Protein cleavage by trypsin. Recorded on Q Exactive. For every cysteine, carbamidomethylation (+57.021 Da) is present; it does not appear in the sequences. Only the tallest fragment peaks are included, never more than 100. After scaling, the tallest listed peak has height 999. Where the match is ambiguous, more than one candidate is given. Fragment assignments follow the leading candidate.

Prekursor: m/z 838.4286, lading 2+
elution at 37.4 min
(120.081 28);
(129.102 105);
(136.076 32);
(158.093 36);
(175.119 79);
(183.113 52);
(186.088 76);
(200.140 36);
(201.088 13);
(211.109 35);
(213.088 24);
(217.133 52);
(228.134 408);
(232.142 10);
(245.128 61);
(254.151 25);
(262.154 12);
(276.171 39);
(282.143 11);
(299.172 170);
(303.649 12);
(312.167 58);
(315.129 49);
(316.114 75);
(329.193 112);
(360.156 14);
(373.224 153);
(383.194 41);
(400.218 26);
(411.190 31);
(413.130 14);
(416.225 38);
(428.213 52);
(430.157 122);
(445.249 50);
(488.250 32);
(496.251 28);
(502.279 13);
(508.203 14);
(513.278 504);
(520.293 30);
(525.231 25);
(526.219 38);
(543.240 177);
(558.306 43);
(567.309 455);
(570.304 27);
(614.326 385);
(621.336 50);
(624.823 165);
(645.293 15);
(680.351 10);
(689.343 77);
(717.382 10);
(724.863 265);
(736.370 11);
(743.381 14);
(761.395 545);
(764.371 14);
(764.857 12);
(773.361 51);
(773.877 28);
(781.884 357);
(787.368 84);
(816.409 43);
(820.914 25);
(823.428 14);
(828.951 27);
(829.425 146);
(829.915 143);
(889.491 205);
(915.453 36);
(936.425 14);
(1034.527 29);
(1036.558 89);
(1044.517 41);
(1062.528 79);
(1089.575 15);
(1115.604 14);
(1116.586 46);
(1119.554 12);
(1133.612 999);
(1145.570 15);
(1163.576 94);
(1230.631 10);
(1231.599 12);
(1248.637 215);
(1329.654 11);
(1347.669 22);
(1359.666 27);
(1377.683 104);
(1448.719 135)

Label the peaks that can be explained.
  175.119 y1 +R
  232.142 y2 +G
  329.193 y3 +P
  416.225 y4 +S
  513.278 y5 +P
  614.326 y6 +T
  761.395 y7 +F
  889.491 y8 +K
  445.249 y8^2
  1036.558 y9 +F
  1133.612 y10 +P
  567.309 y10^2
  1248.637 y11 +D
  624.823 y11^2
  1377.683 y12 +E
  689.343 y12^2
  1448.719 y13 +A
  724.863 y13^2
  781.884 y14^2 +N
  228.134 b2 +IN
  299.172 b3 +A
  428.213 b4 +E
  543.240 b5 +D
  787.368 b7 +PF
  915.453 b8 +K
  1062.528 b9 +F
  1163.576 b10 +T
  1347.669 b12 +PS
  158.093 y1-17
  312.167 y3-17
  496.251 y5-17
  743.381 y7-18
  1115.604 y10-18
  1116.586 y10-17
  558.306 y10-18^2
  1230.631 y11-18
  1359.666 y12-18
  211.109 b2-17
  282.143 b3-17
  411.190 b4-17
  525.231 b5-18
  526.219 b5-17
  1044.517 b9-18
  1145.570 b10-18
  1329.654 b12-18
  200.140 a2
  400.218 a4
  1034.527 a9
  829.425 precursor-18^2
  829.915 precursor-17^2
  186.088 internal NA
  201.088 internal AE
  213.088 internal DP
  217.133 internal PF-28
  245.128 internal PF
  276.171 internal FK
  315.129 internal NAE
  316.114 internal AED
  360.156 internal DPF
  373.224 internal PFK
  383.194 internal TPSP
  430.157 internal NAED
  488.250 internal DPFK
  520.293 internal PFKF
  621.336 internal PFKFT
  120.081 imm F

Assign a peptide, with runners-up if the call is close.
#1 INAEDPFKFTPSPGR - secure

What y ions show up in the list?
y1, y2, y3, y4, y5, y6, y7, y8, y9, y10, y11, y12, y13 and y14.

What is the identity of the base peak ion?
Ion y10 is the peak at m/z 1133.612: the last 10 residues (PFKFTPSPGR), charge 1+.